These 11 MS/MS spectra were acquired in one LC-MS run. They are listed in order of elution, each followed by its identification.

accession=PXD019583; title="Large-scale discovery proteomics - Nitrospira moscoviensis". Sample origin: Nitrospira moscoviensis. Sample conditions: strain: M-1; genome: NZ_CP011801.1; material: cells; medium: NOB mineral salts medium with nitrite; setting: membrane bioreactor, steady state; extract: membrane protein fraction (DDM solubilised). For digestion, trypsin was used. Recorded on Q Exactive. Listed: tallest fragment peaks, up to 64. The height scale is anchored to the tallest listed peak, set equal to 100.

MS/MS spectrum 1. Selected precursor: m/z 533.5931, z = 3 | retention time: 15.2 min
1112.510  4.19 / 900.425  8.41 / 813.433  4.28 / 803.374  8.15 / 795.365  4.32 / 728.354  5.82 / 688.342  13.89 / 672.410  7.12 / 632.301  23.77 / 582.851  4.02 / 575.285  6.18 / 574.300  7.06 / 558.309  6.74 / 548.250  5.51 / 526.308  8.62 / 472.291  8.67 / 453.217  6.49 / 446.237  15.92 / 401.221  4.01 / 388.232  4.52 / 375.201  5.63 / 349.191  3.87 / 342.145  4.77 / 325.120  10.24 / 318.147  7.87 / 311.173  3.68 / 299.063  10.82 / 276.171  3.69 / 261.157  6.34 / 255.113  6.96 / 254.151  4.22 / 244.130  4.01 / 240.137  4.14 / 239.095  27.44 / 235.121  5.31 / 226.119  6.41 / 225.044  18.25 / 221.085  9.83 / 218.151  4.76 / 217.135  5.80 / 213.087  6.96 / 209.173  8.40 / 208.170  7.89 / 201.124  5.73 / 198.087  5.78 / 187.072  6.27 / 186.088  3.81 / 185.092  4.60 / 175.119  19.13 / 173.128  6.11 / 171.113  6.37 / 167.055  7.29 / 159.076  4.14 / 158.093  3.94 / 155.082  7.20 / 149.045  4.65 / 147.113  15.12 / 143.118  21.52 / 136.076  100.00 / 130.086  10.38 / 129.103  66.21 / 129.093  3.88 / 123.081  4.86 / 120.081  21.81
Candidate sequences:
- NPFKPGYYGEANNK (99%)
Mods: none
Precursor mass error: +3.1 ppm
Source protein: Putative Tn7-like transposition protein C (NITMOv2_0118, A0A0K2G6J0)
Neutral mass: 1597.757 Da
Explained peaks:
ion	m/z
immonium F	120.08
y1-H2O+	129.10
y1-NH3+	130.09
immonium Y	136.08
y1+	147.11
y2-NH3+	244.13
y2+	261.16
int PGY	318.15
b3-NH3+	342.15
y3+	375.20
y4+	446.24
y10-NH3++	548.25
y5+	575.29
y6+	632.30
y7+	795.37
y10+	1112.51

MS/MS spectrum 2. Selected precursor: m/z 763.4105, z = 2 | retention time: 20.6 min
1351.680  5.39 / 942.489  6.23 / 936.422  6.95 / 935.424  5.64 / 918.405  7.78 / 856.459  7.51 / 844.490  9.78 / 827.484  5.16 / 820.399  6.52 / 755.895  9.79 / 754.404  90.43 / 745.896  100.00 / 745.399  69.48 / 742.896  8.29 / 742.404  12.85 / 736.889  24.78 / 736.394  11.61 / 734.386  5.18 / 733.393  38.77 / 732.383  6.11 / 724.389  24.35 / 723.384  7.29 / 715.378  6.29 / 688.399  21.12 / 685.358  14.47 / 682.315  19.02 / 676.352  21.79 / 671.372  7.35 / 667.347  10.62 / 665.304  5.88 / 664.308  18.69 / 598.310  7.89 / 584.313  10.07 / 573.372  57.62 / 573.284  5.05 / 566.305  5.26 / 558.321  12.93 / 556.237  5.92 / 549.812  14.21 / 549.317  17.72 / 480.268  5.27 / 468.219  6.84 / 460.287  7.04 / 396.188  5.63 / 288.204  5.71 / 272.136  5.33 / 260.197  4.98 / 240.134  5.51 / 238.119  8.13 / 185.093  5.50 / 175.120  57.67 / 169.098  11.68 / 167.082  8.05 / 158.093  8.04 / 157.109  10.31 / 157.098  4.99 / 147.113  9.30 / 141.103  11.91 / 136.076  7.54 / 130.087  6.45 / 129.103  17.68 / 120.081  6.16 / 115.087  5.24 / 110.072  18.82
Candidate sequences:
- (-17.03)-QLADRDRDLTALR (99%)
Mods: cyclisation to pyroglutamate on the N-terminus
Precursor mass error: +3.7 ppm
Source protein: Putative Outer membrane protein, OmpA/MotB family (NITMOv2_0198, A0A0K2G6R5)
Neutral mass: 1524.806 Da
Explained peaks:
ion	m/z
y1-H2O+	157.11
y1-NH3+	158.09
y1+	175.12
int DR	272.14
y2+	288.20
y4+	460.29
b8-H2O++	468.22
y8++	480.27
y9-H2O++	549.32
y9-NH3++	549.81
y9++	558.32
y5+	573.37
b6-H2O+	664.31
b12-H2O++	667.35
y6-NH3+	671.37
b12++	676.35
b6+	682.32
y6+	688.40
precursor-H2O++	754.40
b7-H2O+	820.40
y7-NH3+	827.48
y7+	844.49
b8-H2O+	935.42
b8-NH3+	936.42
y8-NH3+	942.49
b12+	1351.68

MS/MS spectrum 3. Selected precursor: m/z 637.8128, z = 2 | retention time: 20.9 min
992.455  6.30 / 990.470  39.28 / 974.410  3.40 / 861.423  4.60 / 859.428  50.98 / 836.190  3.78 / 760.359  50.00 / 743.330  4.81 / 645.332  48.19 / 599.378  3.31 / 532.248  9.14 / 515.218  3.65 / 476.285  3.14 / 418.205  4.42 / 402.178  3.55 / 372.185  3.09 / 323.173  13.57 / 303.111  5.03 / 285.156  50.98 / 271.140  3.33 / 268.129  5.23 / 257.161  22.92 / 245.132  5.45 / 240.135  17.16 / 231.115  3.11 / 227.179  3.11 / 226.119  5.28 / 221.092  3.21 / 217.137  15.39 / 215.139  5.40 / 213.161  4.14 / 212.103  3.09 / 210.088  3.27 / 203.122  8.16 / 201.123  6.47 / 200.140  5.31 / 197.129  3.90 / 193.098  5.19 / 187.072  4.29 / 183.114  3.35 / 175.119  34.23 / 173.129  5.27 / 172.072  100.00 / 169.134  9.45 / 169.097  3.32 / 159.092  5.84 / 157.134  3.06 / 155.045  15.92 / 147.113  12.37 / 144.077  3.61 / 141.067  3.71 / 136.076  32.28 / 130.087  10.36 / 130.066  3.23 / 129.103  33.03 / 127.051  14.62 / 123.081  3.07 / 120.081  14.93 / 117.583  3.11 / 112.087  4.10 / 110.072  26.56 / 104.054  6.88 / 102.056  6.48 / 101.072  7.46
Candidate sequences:
- GNIMVDLNNER (99%)
Mods: none
Precursor mass error: +2.0 ppm
Source protein: Putative Outer membrane protein, OmpA/MotB family (NITMOv2_0198, A0A0K2G6R5)
Neutral mass: 1273.611 Da
Explained peaks:
ion	m/z
immonium E	102.06
immonium M	104.05
immonium R-NH3	112.09
a2+	144.08
b2-NH3+	155.05
b2+	172.07
y1+	175.12
int MV-CO	203.12
int IM-CO	217.14
int MV	231.12
int IM	245.13
a3+	257.16
b3-NH3+	268.13
b3+	285.16
y5++	323.17
y3+	418.21
y4-NH3+	515.22
y4+	532.25
y5+	645.33
y6-NH3+	743.33
y6+	760.36
y7+	859.43
y8+	990.47

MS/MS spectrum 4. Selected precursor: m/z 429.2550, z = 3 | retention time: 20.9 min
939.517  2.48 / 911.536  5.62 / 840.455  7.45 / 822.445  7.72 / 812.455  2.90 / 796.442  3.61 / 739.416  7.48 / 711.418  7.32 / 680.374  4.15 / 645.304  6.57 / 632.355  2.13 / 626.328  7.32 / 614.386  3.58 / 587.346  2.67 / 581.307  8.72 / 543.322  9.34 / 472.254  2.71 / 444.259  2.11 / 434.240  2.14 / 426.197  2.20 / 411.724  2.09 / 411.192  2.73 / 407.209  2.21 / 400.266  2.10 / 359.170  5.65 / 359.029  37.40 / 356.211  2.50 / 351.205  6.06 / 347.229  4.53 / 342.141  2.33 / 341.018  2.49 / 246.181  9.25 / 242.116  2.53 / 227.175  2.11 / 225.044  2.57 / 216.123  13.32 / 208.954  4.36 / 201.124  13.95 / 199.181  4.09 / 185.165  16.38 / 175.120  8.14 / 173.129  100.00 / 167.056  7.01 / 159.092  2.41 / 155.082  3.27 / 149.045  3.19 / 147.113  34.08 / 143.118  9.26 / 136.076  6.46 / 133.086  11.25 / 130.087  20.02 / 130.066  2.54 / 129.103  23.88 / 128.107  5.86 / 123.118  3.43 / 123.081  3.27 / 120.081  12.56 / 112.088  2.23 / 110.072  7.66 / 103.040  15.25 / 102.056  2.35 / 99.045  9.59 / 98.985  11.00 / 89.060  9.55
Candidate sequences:
- SLSDRLPGITVK (90%)
Mods: none
Precursor mass error: +2.3 ppm
Source protein: Uncharacterized protein (NITMOv2_3176, A0A0K2GF38)
Neutral mass: 1284.743 Da
Explained peaks:
ion	m/z
immonium R-NH3	112.09
y1-H2O+	129.10
y1-NH3+	130.09
y1+	147.11
a2+	173.13
b2+	201.12
y2+	246.18
y3+	347.23
int SDR	359.17
int LSDR	472.25
y10++	543.32
y6+	614.39
a9+	911.54
b9+	939.52

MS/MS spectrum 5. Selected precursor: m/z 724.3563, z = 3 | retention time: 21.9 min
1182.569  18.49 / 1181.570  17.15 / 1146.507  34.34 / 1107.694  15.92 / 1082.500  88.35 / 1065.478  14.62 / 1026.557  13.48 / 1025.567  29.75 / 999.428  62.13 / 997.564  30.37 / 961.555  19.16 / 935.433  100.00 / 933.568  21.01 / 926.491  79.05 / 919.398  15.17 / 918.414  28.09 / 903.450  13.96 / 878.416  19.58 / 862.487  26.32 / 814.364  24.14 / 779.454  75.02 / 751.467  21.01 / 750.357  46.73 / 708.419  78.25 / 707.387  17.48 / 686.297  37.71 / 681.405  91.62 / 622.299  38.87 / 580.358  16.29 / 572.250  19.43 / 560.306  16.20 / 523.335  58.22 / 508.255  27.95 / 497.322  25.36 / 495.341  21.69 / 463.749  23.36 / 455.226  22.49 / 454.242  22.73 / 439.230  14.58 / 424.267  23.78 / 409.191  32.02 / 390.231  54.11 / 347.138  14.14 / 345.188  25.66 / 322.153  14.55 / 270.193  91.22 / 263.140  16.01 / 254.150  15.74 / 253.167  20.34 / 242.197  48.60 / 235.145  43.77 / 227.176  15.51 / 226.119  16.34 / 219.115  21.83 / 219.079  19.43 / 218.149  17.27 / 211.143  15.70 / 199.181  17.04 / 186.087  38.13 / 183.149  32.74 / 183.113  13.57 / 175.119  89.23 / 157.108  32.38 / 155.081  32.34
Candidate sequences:
- RIPGVGQAM(+15.99)VFGQQNYSM(+15.99)R (99%)
Mods: oxidation on M9 and oxidation on M18
Precursor mass error: +2.7 ppm
Source protein: Multidrug efflux system protein (NITMOv2_0025, A0A0K2G6J6)
Neutral mass: 2170.047 Da
Explained peaks:
ion	m/z
int PG	155.08
y1-H2O+	157.11
y1+	175.12
int IP-CO	183.15
int GQ	186.09
int IP	211.14
int AM(+15.99)	219.08
a2+	242.20
b2-NH3+	253.17
int PGV	254.15
b2+	270.19
y2+	322.15
y3-CH4SO+	345.19
int QAM(+15.99)	347.14
b8++	390.23
y3+	409.19
b4+	424.27
int PGVGQ	439.23
b9++	463.75
a5+	495.34
y4-CH4SO+	508.26
b5+	523.34
y4+	572.25
b6+	580.36
y5-CH4SO+	622.30
y5+	686.30
b7+	708.42
y6-CH4SO+	750.36
b8+	779.45
y6+	814.36
b9-CH4SO+	862.49
y7-CH4SO+	878.42
b9+	926.49
y8-CH4SO+	935.43
b10-CH4SO+	961.56
a10+	997.56
y8+	999.43
b10+	1025.57
y9-CH4SO+	1082.50
y9+	1146.51
y10-CH4SO+	1181.57
y10-CH4SO+ iso1	1182.57

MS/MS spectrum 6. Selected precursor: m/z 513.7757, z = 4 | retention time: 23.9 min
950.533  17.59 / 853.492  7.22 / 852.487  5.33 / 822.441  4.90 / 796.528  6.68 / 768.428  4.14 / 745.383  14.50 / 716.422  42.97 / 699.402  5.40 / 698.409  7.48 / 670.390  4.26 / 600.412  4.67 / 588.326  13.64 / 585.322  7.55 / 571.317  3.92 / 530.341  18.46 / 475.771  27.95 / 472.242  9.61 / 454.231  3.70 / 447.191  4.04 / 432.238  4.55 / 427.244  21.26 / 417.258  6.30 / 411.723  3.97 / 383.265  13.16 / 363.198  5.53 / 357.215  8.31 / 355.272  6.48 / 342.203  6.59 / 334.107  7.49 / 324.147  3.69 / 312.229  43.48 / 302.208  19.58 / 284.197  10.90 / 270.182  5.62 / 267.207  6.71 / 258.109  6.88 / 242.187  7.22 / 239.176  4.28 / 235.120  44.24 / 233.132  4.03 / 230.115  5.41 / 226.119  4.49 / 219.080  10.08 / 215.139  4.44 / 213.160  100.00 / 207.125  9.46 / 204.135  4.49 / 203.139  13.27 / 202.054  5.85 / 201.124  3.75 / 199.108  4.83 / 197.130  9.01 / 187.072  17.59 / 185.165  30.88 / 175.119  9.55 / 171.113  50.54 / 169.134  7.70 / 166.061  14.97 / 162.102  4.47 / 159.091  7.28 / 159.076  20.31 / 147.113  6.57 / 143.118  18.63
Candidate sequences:
- ADAM(+15.99)LLDLKDPHWLNRK (99%)
Mods: oxidation on M4
Precursor mass error: +5.6 ppm
Source protein: HEAT repeat domain-containing protein (NITMOv2_4495, A0A0K2GJ17)
Neutral mass: 2051.074 Da
Explained peaks:
ion	m/z
y1+	147.11
a2+	159.08
immonium W	159.09
b2+	187.07
a3+	230.12
b3+	258.11
int DAM(+15.99)	334.11
int LLD	342.20
int DLK	357.22
y3+	417.26
y6++	427.24
int DAM(+15.99)L	447.19
b5-CH4SO+	454.23
int DLKD	472.24
y7++	475.77
y4+	530.34
y9-H2O++	588.33
y5+	716.42
y7+	950.53

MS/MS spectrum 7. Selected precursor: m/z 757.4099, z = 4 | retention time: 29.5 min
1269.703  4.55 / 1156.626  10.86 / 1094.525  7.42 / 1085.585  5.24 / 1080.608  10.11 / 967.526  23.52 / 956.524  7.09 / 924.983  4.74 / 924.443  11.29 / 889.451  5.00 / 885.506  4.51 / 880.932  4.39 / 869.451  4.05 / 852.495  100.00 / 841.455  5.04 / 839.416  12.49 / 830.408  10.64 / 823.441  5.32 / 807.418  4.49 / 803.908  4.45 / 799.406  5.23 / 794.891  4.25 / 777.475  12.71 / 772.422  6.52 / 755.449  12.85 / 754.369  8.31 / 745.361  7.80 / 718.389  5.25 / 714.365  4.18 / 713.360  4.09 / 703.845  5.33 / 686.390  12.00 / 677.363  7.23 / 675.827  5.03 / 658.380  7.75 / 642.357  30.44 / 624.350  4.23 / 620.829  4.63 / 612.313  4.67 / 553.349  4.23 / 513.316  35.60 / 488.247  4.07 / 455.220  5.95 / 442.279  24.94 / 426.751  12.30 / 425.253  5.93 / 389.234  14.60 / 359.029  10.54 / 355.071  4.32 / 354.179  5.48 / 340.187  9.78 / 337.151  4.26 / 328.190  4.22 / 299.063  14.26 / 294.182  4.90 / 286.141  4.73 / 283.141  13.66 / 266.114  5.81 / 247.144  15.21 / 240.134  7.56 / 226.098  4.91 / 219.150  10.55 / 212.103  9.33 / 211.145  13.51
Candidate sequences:
- AVPVKDHEAM(+15.99)PLSQGTVAVLDPLEAPLGR (90%)
Mods: oxidation on M10
Precursor mass error: +6.5 ppm
Source protein: 4-hydroxythreonine-4-phosphate dehydrogenase (pdxA, A0A0K2G7I5)
Neutral mass: 3025.610 Da
Explained peaks:
ion	m/z
int PL	211.15
int VLD	328.19
int PLE	340.19
y4-NH3+	425.25
y8++	426.75
y4+	442.28
y5+	513.32
y6-H2O+	624.35
y6+	642.36
y7+	755.45
b16-H2O++	830.41
b16++	839.42
y8+	852.50
y9+	967.53
y10+	1080.61
b10+	1094.53

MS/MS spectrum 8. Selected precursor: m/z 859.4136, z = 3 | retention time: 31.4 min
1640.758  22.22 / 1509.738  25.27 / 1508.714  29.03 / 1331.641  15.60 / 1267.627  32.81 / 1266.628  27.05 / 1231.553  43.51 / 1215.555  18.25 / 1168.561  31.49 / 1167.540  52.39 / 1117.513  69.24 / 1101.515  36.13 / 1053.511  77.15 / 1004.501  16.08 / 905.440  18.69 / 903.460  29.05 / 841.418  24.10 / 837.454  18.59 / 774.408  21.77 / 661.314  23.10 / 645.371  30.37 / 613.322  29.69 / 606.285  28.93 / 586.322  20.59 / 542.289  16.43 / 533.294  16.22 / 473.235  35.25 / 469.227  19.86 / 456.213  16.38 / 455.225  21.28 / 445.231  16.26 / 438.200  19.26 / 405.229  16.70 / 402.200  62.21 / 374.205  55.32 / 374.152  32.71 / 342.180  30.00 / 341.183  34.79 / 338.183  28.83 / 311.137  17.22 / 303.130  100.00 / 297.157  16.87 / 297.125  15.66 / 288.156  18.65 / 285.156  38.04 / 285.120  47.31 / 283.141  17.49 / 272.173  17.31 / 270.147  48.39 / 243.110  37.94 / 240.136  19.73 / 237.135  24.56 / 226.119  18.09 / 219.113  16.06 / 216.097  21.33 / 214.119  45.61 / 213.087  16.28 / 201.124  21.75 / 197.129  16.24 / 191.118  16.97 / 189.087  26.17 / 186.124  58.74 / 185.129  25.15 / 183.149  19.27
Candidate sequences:
- STNVALSSIMGGQVNPDEVAHFM(+15.99)R (90%)
Mods: oxidation on M23
Precursor mass error: +1.2 ppm
Source protein: Pyruvate:ferredoxin oxidoreductase alpha subunit (forA, A0A0K2G835)
Neutral mass: 2575.219 Da
Explained peaks:
ion	m/z
b2+	189.09
int GGQ	243.11
int LSS-H2O	270.15
b3-H2O+	285.12
int NVA	285.16
int LSS	288.16
b3+	303.13
int QVN	342.18
int MGGQ	374.15
a4+	374.21
b4+	402.20
y3-CH4SO+	405.23
b5-H2O+	455.23
b5-NH3+	456.21
y3+	469.23
b5+	473.24
y4-CH4SO+	542.29
b6+	586.32
y4+	606.29
y5-CH4SO+	613.32
y7+	905.44
b10+	1004.50
y9-CH4SO+	1053.51
b12-NH3+	1101.52
y9+	1117.51
y10+	1231.55
y11-CH4SO+	1266.63
y11-CH4SO+ iso1	1267.63

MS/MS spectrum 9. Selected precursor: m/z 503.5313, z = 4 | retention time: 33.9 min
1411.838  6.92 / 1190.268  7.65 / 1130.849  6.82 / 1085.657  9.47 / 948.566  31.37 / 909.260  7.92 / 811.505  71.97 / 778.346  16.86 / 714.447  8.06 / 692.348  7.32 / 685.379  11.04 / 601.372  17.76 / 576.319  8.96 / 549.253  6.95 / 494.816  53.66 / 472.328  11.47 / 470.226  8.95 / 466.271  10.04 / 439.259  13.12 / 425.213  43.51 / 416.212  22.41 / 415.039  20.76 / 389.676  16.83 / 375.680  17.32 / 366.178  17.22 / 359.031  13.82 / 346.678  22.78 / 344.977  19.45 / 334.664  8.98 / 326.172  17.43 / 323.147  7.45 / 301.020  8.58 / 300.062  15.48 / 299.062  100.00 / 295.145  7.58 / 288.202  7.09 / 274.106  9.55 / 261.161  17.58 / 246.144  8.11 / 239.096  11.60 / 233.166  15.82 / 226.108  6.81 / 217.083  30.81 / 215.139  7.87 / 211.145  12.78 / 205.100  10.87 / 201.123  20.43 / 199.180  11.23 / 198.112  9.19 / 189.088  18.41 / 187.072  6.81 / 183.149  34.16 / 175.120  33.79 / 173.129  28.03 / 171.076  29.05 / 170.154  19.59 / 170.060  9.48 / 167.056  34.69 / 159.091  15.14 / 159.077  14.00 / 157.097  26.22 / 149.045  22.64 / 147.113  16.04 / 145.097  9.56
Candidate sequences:
- TDASLPIDLHHPLEALLR (90%)
Mods: none
Precursor mass error: +3.1 ppm
Source protein: Ribonuclease BN (NITMOv2_1984, A0A0K2GBS7)
Neutral mass: 2010.096 Da
Explained peaks:
ion	m/z
y1+	175.12
a2+	189.09
b2+	217.08
int DAS	274.11
y2+	288.20
int PID	326.17
int DLH	366.18
int LPID	439.26
y8-NH3++	466.27
b5-H2O+	470.23
y4+	472.33
int PIDLH	576.32
y5+	601.37
y6+	714.45
y7+	811.51
y8+	948.57

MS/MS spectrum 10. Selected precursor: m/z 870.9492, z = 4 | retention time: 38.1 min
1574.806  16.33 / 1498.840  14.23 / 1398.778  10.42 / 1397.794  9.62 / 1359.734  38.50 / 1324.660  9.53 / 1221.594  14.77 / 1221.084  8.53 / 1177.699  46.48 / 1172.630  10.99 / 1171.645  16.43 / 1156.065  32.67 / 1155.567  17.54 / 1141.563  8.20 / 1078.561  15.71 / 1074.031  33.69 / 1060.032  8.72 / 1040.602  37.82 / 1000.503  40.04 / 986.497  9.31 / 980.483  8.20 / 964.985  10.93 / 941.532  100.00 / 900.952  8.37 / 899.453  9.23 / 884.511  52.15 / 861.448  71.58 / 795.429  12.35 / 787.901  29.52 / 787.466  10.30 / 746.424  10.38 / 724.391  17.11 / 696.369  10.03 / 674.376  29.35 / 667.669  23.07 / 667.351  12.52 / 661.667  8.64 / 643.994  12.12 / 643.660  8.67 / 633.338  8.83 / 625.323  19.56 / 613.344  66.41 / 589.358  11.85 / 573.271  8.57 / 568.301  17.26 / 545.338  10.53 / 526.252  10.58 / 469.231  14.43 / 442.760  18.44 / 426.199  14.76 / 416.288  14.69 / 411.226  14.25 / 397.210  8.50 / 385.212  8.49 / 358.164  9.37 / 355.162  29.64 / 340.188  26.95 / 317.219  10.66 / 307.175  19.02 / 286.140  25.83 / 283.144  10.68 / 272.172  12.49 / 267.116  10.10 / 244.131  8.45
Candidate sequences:
- SFREILDGKYDHLPEQAFYMVGPIEEVVAK (99%)
Mods: none
Precursor mass error: +6.9 ppm
Source protein: ATP synthase subunit beta (atpD, A0A0K2G7Z8)
Neutral mass: 3479.768 Da
Explained peaks:
ion	m/z
int LDG	286.14
y3+	317.22
int LPE	340.19
int PEQ	355.16
int EEV	358.16
int GPIE	397.21
y4+	416.29
int PEQA	426.20
y8++	442.76
int PIEE	469.23
y5+	545.34
int PIEEV	568.30
int PEQAF	573.27
b5+	633.34
b16+++	643.66
b16+++ iso1	643.99
y6+	674.38
b6+	746.42
y7+	787.47
b13++	787.90
b7+	861.45
y8+	884.51
b15++	900.95
y9+	941.53
b16++	964.99
b17++	1000.50
y10+	1040.60
b18++	1074.03
b19++	1155.57
b19++ iso1	1156.07
y11+	1171.65
b20++	1221.08
b20++ iso1	1221.59
b11+	1324.66
b13+	1574.81

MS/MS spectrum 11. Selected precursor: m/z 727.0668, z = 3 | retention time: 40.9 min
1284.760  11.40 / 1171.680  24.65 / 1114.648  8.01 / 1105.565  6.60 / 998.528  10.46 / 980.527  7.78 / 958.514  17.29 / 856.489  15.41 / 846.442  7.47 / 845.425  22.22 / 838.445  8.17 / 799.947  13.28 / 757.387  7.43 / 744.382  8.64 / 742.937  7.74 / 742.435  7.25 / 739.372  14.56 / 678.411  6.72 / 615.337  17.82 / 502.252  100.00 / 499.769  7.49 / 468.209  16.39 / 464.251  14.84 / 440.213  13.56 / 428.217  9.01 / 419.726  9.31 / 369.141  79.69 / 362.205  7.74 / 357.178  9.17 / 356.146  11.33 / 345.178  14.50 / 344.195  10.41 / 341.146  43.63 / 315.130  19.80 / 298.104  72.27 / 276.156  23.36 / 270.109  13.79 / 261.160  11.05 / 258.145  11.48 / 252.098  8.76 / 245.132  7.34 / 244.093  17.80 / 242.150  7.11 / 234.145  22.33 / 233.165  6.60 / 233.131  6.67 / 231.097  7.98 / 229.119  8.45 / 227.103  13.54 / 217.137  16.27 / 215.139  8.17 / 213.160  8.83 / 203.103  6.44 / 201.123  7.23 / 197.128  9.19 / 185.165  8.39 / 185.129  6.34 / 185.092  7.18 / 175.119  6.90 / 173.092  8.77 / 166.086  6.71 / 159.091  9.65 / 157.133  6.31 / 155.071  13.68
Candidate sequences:
- (-17.03)-QDAAVLDQALGGVLRDLVQSK (99%)
Mods: cyclisation to pyroglutamate on the N-terminus
Precursor mass error: +6.5 ppm
Source protein: Probable cytosol aminopeptidase (pepA, A0A0K2G6Y2)
Neutral mass: 2178.179 Da
Explained peaks:
ion	m/z
y3-NH3++	173.09
y2+	234.15
int AAV	242.15
a3+	270.11
b3+	298.10
int DQA	315.13
a4+	341.15
y3-H2O+	344.20
y3-NH3+	345.18
int LDQ	357.18
y3+	362.21
b4+	369.14
int LDQA	428.22
a5+	440.21
b5+	468.21
y13++	678.41
y14++	742.44
y14++ iso1	742.94
y15++	799.95
y16++	856.49
y11+	1171.68
y12+	1284.76